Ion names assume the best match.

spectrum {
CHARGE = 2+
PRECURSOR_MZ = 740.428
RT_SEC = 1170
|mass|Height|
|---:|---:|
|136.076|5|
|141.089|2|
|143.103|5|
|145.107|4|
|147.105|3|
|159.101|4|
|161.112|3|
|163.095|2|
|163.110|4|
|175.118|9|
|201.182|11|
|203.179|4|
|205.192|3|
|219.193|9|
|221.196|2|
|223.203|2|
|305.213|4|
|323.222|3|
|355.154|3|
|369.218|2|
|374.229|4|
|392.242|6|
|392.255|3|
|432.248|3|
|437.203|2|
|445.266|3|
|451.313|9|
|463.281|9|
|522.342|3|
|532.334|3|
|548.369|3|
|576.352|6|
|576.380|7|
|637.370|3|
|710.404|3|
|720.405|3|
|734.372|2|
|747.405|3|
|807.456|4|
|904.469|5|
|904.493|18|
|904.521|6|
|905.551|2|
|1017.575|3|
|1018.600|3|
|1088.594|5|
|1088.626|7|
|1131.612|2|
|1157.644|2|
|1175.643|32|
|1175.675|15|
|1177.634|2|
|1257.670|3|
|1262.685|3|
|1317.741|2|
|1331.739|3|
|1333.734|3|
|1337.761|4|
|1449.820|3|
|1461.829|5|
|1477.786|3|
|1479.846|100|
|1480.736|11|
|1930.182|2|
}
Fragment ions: 175.118 [y(1)+] | 532.334 [y(4)+] | 720.405 [y(6)+] | 904.493 [y(8)+] | 1017.575 [y(9)+] | 1088.626 [y(10)+] | 392.242 [b(1)+] | 463.281 [b(2)+] | 445.266 [b(2)-H2O+] | 548.369 [a(3)+] | 1479.846 [prec+] | 305.213 [whole tag]
Top hit: (itraq8)-SALPSSTIMIR (prob. 0.99)
Molecular formula: C57[13C]7H114N17[15N]O19S | Backbone bonds with an ion: 6 of 10 | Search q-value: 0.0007 | Source protein: ATP-dependent Clp protease proteolytic subunit (Ahy_B01g053523, A0A445ARW4) | Measured neutral mass: 1478.841 Da

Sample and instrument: Sample from Arachis hypogaea. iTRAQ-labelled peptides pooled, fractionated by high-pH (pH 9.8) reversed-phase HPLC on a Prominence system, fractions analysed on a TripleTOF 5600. Cleaved with trypsin. These spectra were measured on TripleTOF 5600.